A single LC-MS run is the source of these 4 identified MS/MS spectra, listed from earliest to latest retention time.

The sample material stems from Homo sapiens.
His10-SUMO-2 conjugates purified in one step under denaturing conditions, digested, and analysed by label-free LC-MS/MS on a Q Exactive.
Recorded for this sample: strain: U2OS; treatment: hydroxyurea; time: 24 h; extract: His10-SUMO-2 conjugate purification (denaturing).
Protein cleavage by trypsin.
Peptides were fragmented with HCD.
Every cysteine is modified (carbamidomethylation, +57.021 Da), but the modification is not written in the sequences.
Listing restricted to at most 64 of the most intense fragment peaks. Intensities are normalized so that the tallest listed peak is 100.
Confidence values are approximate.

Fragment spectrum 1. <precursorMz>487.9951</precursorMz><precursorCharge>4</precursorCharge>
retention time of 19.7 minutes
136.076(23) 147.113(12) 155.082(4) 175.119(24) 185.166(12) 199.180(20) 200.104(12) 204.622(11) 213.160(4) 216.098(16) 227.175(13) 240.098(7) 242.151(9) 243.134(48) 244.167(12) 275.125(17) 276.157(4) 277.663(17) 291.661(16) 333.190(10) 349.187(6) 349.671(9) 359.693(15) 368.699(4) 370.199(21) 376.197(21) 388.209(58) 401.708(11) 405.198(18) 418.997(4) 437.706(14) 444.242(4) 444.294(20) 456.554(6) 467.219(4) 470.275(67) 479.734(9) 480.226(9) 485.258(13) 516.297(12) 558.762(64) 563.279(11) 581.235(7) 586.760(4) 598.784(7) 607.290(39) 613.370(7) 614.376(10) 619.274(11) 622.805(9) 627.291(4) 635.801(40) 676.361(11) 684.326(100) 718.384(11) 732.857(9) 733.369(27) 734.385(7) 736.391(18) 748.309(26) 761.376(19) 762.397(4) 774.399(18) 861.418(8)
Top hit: HHLPPPGPPGEDYSHRR (confidence 0.99)
Fragment annotation: 175.119: y1, 718.384: y5, 359.693: y5++, 558.762: y9++, 607.290: y10++, 405.198: y10+++, 635.801: y11++, 684.326: y12++, 456.554: y12+++, 732.857: y13++, 275.125: b2, 388.209: b3, 485.258: b4, 243.134: b4++, 291.661: b5++, 736.391: b7, 368.699: b7++, 598.784: y10-NH3++, 627.291: y11-NH3++, 370.199: b3-H2O, 155.082: internal PG, 349.187: internal PPPG, 136.076: immonium Y

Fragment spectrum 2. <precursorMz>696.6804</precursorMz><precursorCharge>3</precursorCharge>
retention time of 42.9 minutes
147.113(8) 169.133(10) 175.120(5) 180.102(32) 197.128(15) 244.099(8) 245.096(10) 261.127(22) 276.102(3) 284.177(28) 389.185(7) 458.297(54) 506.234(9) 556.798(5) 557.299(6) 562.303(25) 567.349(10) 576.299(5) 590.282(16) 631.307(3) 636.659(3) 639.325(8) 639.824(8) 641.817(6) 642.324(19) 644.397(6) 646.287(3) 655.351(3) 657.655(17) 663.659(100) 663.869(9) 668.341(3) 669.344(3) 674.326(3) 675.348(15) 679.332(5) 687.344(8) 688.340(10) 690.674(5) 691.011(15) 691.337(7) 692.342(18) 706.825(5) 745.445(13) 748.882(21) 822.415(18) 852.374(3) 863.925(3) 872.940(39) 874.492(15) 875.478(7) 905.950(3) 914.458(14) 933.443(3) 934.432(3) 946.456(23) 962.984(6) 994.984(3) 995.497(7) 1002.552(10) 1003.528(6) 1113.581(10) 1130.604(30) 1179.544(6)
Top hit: VPM(ox)TFITNSNGEVDHRVR (confidence 0.99)
Fragment annotation: 175.120: y1, 567.349: y4, 284.177: y4++, 641.817: y11++, 692.342: y12++, 748.882: y13++, 822.415: y14++, 872.940: y15++, 946.456: y16++, 631.307: y16+++, 994.984: y17++, 663.659: y17+++, 197.128: b2, 914.458: y16-CH4SO++, 962.984: y17-CH4SO++, 169.133: a2, 675.348: precursor-CH4SO+++, 690.674: precursor-H2O+++, 691.011: precursor-NH3+++

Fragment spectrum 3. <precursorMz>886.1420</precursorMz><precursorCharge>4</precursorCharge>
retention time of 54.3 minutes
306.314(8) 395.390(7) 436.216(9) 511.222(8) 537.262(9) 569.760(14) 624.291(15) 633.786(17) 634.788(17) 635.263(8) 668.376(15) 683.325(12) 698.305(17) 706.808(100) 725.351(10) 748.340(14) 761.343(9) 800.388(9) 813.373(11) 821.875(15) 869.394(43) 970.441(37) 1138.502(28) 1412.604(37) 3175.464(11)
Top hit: SEQSHVEQGGVQVEFVGDSEPCGQTGSTSTSSSR as its M+1 isotope (confidence 0.90)
Fragment annotation: 436.216: y4, 537.262: y5, 624.291: y6, 725.351: y7, 869.394: y9, 970.441: y10, 1412.604: y14, 706.808: y14++, 1138.502: b11, 569.760: b11++, 633.786: b12++, 683.325: b13++, 698.305: y14-NH3++, 511.222: b10-H2O++

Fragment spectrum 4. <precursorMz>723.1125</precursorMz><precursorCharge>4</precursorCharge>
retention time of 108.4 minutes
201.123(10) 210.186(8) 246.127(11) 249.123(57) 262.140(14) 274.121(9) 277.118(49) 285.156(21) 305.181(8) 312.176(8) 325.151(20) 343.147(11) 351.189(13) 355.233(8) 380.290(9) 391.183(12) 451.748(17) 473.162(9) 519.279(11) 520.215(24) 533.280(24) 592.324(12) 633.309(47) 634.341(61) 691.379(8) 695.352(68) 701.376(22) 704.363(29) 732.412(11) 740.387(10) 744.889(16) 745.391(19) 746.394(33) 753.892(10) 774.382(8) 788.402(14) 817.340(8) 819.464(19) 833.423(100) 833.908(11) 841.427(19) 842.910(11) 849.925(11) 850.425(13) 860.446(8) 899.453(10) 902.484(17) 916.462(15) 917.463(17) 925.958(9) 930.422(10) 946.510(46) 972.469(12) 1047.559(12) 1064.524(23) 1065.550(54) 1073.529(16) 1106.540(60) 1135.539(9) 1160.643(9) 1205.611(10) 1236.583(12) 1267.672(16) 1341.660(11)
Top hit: FEPPLFHPNVYPSGTVCLSILEEDK as its M+1 isotope (confidence 0.90)
Fragment annotation: 262.140: y2, 391.183: y3, 633.309: y5, 746.394: y6, 833.423: y7, 946.510: y8, 1106.540: y9, 1205.611: y10, 774.382: y14++, 277.118: b2, 1341.660: b11, 850.425: b7-H2O, 249.123: a2, 592.324: internal PPLFH